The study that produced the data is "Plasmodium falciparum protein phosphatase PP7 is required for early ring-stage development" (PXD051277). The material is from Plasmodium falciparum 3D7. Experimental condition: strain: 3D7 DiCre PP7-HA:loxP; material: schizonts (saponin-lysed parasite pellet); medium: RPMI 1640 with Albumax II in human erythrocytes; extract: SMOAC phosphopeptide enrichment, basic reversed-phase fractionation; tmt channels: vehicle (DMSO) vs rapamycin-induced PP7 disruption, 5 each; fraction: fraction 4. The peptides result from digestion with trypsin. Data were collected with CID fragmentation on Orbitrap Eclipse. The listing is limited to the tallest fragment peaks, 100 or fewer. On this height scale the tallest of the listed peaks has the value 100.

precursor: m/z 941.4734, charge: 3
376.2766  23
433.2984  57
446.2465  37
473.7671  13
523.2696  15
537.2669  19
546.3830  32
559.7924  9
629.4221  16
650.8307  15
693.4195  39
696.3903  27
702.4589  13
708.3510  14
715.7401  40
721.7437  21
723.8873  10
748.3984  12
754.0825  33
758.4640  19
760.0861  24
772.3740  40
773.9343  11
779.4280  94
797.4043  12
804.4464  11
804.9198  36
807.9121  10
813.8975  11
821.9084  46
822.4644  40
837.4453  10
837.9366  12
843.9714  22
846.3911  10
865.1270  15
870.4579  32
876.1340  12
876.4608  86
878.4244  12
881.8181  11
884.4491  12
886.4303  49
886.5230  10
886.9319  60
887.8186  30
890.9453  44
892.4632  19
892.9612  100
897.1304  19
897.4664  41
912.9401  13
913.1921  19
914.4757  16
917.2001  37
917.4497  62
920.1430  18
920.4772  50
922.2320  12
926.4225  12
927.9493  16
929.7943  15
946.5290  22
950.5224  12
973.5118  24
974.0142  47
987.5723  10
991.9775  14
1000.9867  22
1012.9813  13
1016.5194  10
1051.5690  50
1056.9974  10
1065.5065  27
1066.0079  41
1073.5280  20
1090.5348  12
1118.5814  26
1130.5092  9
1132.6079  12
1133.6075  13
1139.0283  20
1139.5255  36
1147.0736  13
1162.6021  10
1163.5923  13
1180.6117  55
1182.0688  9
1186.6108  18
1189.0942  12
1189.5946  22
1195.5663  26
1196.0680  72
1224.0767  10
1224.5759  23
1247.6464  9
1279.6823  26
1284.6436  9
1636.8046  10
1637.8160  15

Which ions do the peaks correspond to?
376.2766 (y1); 433.2984 (y2); 546.3830 (y3); 693.4195 (y4); 822.4644 (y5); 950.5224 (y6); 1051.5690 (y7); 1180.6117 (y8); 1279.6823 (y9); 1636.8046 (y12); 973.5118 (y15^2+); 1189.0942 (y18^2+); 446.2465 (b2); 696.3903 (b4); 1073.5280 (b7); 537.2669 (b7^2+); 1186.6108 (b8); 650.8307 (b9^2+); 772.3740 (b11^2+); 821.9084 (b12^2+); 886.4303 (b13^2+); 1000.9867 (b15^2+); 1065.5065 (b16^2+); 1139.0283 (b17^2+); 1195.5663 (b18^2+); 1224.0767 (b19^2+); 629.4221 (y4-CH4SO); 758.4640 (y5-CH4SO); 804.4464 (y5-H2O); 886.5230 (y6-CH4SO); 987.5723 (y7-CH4SO); 1162.6021 (y8-H2O); 1163.5923 (y8-NH3); 779.4280 (b5-H3PO4); 837.4453 (b13-H3PO4^2+); 927.9493 (b14-H2O^2+); 991.9775 (b15-H2O^2+); 1016.5194 (b16-H3PO4^2+); 1056.9974 (b16-NH3^2+); 1130.5092 (b17-NH3^2+); 920.1430 (p-CH4SO^3+); 886.9319 (b13^2+ M+1); 920.4772 (p-CH4SO^3+ M+1); 974.0142 (y15^2+ M+1); 1066.0079 (b16^2+ M+1); 1139.5255 (b17^2+ M+1); 1189.5946 (y18^2+ M+1); 1196.0680 (b18^2+ M+1); 1224.5759 (b19^2+ M+1); 1637.8160 (y12 M+1)

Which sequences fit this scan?
(+229.16)-TDIHT(+79.97)PVLNNEVETQEM(+15.99)LGK(+229.16)
Conf.: 0.99

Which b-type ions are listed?
b2, b4, b7, b8, b9, b11, b12, b13, b15, b16, b17, b18 and b19.

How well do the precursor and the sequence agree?
A theoretical m/z of 941.4731 puts the error at +0.3 ppm.